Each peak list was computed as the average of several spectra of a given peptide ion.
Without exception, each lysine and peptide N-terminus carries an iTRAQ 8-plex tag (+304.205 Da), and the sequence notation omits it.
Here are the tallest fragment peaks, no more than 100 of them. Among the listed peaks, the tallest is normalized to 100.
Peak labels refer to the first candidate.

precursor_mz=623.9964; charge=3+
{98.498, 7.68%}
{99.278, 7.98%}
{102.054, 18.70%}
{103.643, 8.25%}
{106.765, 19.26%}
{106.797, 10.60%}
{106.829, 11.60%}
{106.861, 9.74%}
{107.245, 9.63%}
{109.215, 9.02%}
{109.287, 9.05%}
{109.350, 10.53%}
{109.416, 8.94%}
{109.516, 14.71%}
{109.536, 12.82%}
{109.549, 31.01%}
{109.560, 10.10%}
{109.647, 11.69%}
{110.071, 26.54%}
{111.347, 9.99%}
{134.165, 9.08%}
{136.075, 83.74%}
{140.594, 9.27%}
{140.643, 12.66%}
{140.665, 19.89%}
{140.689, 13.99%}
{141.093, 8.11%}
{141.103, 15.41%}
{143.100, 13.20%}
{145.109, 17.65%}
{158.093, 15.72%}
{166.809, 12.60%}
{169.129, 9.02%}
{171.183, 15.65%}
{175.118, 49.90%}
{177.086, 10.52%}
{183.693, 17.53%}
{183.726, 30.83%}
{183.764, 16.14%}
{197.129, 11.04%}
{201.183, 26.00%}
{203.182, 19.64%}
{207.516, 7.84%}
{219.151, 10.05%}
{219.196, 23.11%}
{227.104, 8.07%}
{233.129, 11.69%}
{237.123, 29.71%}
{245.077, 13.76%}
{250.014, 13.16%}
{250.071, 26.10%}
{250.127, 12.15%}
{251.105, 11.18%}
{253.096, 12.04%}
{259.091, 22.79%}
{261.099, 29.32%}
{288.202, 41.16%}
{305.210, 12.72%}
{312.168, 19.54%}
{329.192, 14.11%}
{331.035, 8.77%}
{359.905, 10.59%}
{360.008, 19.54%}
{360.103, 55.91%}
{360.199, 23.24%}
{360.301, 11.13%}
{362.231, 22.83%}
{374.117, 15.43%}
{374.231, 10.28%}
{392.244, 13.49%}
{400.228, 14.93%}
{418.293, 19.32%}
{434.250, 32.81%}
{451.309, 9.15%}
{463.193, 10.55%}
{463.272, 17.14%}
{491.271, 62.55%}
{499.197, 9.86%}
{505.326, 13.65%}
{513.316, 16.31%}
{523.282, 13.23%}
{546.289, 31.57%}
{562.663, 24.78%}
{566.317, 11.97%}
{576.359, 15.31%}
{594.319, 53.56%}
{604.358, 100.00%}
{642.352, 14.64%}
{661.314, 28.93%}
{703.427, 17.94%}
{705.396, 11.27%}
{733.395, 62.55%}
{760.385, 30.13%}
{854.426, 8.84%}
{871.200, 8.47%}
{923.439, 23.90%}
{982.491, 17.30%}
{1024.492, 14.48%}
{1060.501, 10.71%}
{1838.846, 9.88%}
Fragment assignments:
102.054: immonium E
136.075: immonium Y
158.093: y1-17
175.118: y1
288.202: y2
305.210: tag ion
362.231: b1
374.117: internal DEE
400.228: y3-17
463.272: a2
491.271: b2
546.289: y4
576.359: a3
604.358: b3
661.314: y5
705.396: a4
733.395: b4
760.385: y6
923.439: y7
1024.492: y8
Rank 1: GELEITYVDEELR [very high, 99%]
Mods: only the fixed ones
Formula: C75[13C]7H132N19[15N]O29
Residues the ladder does not order: none

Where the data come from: Taxon: Arabidopsis thaliana. These are HCD spectra.